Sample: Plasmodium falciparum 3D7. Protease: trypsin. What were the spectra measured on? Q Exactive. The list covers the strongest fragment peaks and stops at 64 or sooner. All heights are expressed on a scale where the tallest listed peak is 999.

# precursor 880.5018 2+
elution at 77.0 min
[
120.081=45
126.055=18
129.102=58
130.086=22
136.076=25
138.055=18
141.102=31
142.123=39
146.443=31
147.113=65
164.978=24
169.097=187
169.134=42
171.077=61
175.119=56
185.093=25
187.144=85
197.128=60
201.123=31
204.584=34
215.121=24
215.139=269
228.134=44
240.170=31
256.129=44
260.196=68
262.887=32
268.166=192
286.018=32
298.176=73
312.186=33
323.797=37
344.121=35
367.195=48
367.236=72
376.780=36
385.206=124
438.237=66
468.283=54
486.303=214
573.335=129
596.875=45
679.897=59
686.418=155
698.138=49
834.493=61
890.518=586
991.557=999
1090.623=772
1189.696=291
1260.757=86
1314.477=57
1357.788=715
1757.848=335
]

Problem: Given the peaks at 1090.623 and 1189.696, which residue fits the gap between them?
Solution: The gap equals 99.073 and corresponds to valine (V), which has a residue mass of 99.068.

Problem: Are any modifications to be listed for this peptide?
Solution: None to report.

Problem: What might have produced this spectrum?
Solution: LTTSPAVVTGFLSPTLR
Confidence: high

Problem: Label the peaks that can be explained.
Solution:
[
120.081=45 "imm F"
126.055=18 "n/a"
129.102=58 "n/a"
130.086=22 "n/a"
136.076=25 "n/a"
138.055=18 "n/a"
141.102=31 "internal PA-CO"
142.123=39 "n/a"
146.443=31 "n/a"
147.113=65 "n/a"
164.978=24 "n/a"
169.097=187 "internal PA"
169.134=42 "n/a"
171.077=61 "n/a"
175.119=56 "y1"
185.093=25 "internal SP"
187.144=85 "a2"
197.128=60 "b2-H2O"
201.123=31 "internal VT"
204.584=34 "n/a"
215.121=24 "n/a"
215.139=269 "b2"
228.134=44 "n/a"
240.170=31 "n/a"
256.129=44 "internal SPA"
260.196=68 "n/a"
262.887=32 "n/a"
268.166=192 "internal PAV"
286.018=32 "n/a"
298.176=73 "b3-H2O"
312.186=33 "n/a"
323.797=37 "n/a"
344.121=35 "n/a"
367.195=48 "n/a"
367.236=72 "internal PAVV"
376.780=36 "n/a"
385.206=124 "b4-H2O"
438.237=66 "n/a"
468.283=54 "internal PAVVT"
486.303=214 "y4"
573.335=129 "y5"
596.875=45 "n/a"
679.897=59 "n/a"
686.418=155 "y6"
698.138=49 "n/a"
834.493=61 "n/a"
890.518=586 "y8"
991.557=999 "y9"
1090.623=772 "y10"
1189.696=291 "y11"
1260.757=86 "n/a"
1314.477=57 "n/a"
1357.788=715 "y13"
1757.848=335 "n/a"
]

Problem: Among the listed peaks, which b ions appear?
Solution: b2.